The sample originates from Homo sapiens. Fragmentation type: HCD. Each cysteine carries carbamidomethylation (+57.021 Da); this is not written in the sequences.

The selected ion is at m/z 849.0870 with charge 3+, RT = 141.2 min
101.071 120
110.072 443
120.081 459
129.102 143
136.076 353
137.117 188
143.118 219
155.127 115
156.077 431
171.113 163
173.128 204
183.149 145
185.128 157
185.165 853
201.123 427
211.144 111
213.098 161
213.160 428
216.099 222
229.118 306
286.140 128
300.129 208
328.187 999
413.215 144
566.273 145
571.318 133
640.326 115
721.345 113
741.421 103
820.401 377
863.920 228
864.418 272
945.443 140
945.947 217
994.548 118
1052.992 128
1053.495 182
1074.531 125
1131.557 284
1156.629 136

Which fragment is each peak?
{"328.187": "b3", "185.165": "a2", "120.081": "immonium F", "110.072": "immonium H", "156.077": "y1", "213.160": "b2", "201.123": "internal LS", "820.401": "y15(2+)", "136.076": "immonium Y", "229.118": "internal ID", "1131.557": "y11", "864.418": "y16(2+) 13C", "863.920": "y16(2+)", "216.099": "internal SQ", "945.947": "y17(2+) 13C", "300.129": "y3", "173.128": "internal LS-CO", "1053.495": "y19(2+) 13C", "213.098": "y2", "566.273": "y11(2+)", "413.215": "y4", "945.443": "y17(2+)", "1052.992": "y19(2+)", "286.140": "internal SPT", "1074.531": "y10", "101.071": "immonium Q", "721.345": "y13(2+)"}

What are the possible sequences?
VIDLSQYSPTYFGPEHAQVLSGH
Probability: 99%